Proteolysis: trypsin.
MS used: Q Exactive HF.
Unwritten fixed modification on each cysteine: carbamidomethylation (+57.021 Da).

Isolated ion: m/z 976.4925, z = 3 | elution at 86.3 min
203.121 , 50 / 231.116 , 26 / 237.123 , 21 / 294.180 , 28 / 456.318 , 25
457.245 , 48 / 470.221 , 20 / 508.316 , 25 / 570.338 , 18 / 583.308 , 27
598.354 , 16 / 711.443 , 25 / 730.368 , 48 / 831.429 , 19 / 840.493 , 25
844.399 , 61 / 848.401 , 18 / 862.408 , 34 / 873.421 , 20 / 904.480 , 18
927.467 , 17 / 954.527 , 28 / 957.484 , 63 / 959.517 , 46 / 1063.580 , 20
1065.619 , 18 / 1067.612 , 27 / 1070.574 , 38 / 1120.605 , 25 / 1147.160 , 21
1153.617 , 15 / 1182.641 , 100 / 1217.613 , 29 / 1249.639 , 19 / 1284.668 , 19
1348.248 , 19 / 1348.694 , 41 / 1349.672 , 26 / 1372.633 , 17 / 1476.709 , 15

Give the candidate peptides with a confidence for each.
GLIKDALENIDPATQMM[Oxidation]ILNCIYFK (good, 95%)

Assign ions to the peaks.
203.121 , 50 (?) / 231.116 , 26 (?) / 237.123 , 21 (?) / 294.180 , 28 (y2) / 456.318 , 25 (?)
457.245 , 48 (y3) / 470.221 , 20 (?) / 508.316 , 25 (?) / 570.338 , 18 (y4) / 583.308 , 27 (b11-NH3 2+)
598.354 , 16 (b6) / 711.443 , 25 (b7) / 730.368 , 48 (y5) / 831.429 , 19 (?) / 840.493 , 25 (b8)
844.399 , 61 (y6) / 848.401 , 18 (?) / 862.408 , 34 (?) / 873.421 , 20 (y14 2+) / 904.480 , 18 (?)
927.467 , 17 (?) / 954.527 , 28 (b9) / 957.484 , 63 (y7) / 959.517 , 46 (?) / 1063.580 , 20 (?)
1065.619 , 18 (?) / 1067.612 , 27 (b10) / 1070.574 , 38 (y8) / 1120.605 , 25 (?) / 1147.160 , 21 (?)
1153.617 , 15 (y9-CH4SO) / 1182.641 , 100 (b11) / 1217.613 , 29 (y9) / 1249.639 , 19 (?) / 1284.668 , 19 (?)
1348.248 , 19 (?) / 1348.694 , 41 (?) / 1349.672 , 26 (?) / 1372.633 , 17 (?) / 1476.709 , 15 (y11)

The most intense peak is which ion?
m/z 1182.641: b11, the first 11 residues (GLIKDALENID), charge 1+.

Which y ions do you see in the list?
y2, y3, y4, y5, y6, y7, y8, y9, y11 and y14.

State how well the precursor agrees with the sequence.
Computed m/z 976.4954, giving -2.9 ppm error.

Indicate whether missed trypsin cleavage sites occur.
n = 1; after K4.